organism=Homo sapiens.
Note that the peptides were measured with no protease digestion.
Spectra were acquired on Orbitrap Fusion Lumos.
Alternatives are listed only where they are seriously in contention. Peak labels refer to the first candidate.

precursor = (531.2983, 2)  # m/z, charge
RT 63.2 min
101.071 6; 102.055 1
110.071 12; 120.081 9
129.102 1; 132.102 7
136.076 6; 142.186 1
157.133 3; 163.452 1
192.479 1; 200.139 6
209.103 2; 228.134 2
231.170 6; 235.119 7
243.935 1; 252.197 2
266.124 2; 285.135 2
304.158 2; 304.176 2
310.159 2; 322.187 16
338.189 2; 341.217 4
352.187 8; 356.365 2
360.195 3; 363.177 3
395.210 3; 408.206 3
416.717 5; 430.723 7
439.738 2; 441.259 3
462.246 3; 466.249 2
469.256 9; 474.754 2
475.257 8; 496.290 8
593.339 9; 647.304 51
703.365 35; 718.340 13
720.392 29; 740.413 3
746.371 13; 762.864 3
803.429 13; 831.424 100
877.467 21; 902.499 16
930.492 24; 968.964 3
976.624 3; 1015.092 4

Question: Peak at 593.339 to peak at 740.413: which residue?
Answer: The match is phenylalanine (F): gap 147.074, residue mass 147.068.

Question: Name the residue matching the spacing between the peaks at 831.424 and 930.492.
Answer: The peaks are 99.068 apart, matching valine (V) with residue mass 99.068.

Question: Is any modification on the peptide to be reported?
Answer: Modifications to report: none.

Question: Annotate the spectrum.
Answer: {"imm Q": 101.071, "imm H": 110.071, "imm F": 120.081, "y1": 132.102, "a2": 157.133, "internal-QV-CO": 200.139, "internal-AH": 209.103, "internal-QV": 228.134, "y2": 231.170, "internal-PH": 235.119, "internal-HQ": 266.124, "internal-HF": 285.135, "b3-H2O": 304.176, "b3": 322.187, "y3-H2O": 341.217, "b6++": 352.187, "internal-PHQ": 363.177, "y7-NH3++": 430.723, "a4": 441.259, "internal-PHQV": 462.246, "b4": 469.256, "y8++": 474.754, "y4": 496.290, "y5": 593.339, "b6": 703.365, "y6": 740.413, "a7": 803.429, "b7": 831.424, "y7": 877.467, "a8": 902.499, "b8": 930.492}

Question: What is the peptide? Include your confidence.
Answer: LAHFPHQVL
Probability correct: 99%
Lower-ranked matches: -

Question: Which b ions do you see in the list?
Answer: b3, b4, b6, b7 and b8.